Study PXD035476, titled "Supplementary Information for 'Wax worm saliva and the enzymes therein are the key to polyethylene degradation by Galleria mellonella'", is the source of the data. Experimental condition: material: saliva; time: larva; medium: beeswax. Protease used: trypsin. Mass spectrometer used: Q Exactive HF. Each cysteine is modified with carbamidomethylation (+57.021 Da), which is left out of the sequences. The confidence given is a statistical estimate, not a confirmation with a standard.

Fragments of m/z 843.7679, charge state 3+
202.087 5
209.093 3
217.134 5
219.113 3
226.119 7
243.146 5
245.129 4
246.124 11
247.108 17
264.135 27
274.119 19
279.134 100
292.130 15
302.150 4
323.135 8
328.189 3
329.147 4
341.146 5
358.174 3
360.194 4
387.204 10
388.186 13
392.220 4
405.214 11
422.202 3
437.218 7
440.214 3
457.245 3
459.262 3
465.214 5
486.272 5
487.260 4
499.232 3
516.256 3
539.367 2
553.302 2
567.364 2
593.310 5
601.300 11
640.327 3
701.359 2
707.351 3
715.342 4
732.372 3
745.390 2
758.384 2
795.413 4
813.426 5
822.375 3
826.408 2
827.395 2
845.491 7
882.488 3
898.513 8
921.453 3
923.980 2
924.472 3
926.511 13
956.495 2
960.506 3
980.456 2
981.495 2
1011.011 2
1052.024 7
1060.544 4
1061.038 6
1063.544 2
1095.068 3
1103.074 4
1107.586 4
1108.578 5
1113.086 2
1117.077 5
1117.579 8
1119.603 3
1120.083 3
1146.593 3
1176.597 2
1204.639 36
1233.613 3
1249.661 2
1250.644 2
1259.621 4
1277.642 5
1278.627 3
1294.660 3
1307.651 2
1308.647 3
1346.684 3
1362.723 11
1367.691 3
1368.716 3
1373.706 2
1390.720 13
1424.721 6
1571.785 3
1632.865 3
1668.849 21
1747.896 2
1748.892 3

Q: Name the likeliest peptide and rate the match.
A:
1. QYIVDNKPFGYPFDRPVTLPY: confident, 99%

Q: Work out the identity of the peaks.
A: int. PF-CO (217.134), int. NK (243.146), int. PF (245.129), a2 (264.135), b2-H2O (274.119), y2 (279.134), b2 (292.130), int. PFG (302.150), int. IVD (328.189), int. VDN (329.147), int. DNK (358.174), b3-H2O (387.204), b3-NH3 (388.186), y3 (392.220), b3 (405.214), int. VDNK (457.245), int. PFGY (465.214), b4-H2O (486.272), b4-NH3 (487.260), int. PFDR (516.256), b5-H2O (601.300), b6-H2O (715.342), y14-NH3²⁺ (826.408), y7 (845.491), y8 (960.506), b18-H2O²⁺ (1060.544), b18-NH3²⁺ (1061.038), y9 (1107.586), b19-H2O²⁺ (1117.077), b19-NH3²⁺ (1117.579), y10 (1204.639), b11-H2O (1307.651), b11-H2O iso1 (1308.647), y11 (1367.691), y12 (1424.721), y13 (1571.785), y14 (1668.849)

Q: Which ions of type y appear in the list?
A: y2, y3, y7, y8, y9, y10, y11, y12, y13 and y14.

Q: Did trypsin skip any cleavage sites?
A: Zero missed sites.